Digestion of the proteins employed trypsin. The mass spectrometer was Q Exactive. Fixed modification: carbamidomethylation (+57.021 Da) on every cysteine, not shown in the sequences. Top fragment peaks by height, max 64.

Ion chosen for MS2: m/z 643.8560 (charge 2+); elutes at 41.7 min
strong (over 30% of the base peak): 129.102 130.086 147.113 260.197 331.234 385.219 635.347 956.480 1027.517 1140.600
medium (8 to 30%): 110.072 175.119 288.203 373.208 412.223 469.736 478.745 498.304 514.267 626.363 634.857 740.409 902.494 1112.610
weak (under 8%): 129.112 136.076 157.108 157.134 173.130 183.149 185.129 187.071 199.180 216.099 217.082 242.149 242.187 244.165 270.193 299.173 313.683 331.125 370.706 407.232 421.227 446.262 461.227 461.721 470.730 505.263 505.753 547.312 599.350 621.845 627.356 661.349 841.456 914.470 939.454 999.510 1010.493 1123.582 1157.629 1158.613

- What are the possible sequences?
  1. RIDLQNTDALK (0.99)

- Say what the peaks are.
  147.113 (y1 +K), 260.197 (y2 +L), 331.234 (y3 +A), 446.262 (y4 +D), 547.312 (y5 +T), 661.349 (y6 +N), 902.494 (y8 +LQ), 270.193 (b2 +RI), 385.219 (b3 +D), 498.304 (b4 +L), 626.363 (b5 +Q), 313.683 (b5++), 740.409 (b6 +N), 370.706 (b6++), 841.456 (b7 +T), 421.227 (b7++), 956.480 (b8 +D), 478.745 (b8++), 1027.517 (b9 +A), 514.267 (b9++), 1140.600 (b10 +L), 129.102 (y1-H2O), 130.086 (y1-NH3), 242.187 (y2-H2O), 999.510 (y9-H2O), 412.223 (b7-H2O++), 939.454 (b8-NH3), 469.736 (b8-H2O++), 1010.493 (b9-NH3), 505.753 (b9-NH3++), 1123.582 (b10-NH3), 129.112 (a1), 1112.610 (a10), 634.857 (precursor-H2O++), 635.347 (precursor-NH3++), 157.134 (int(AL-CO)), 185.129 (int(AL)), 187.071 (int(DA)), 216.099 (int(NT)), 217.082 (int(TD)), 242.149 (int(LQ)), 331.125 (int(NTD))

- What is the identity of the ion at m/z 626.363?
  m/z 626.363 = b5; the first 5 residues (RIDLQ), charge 1+.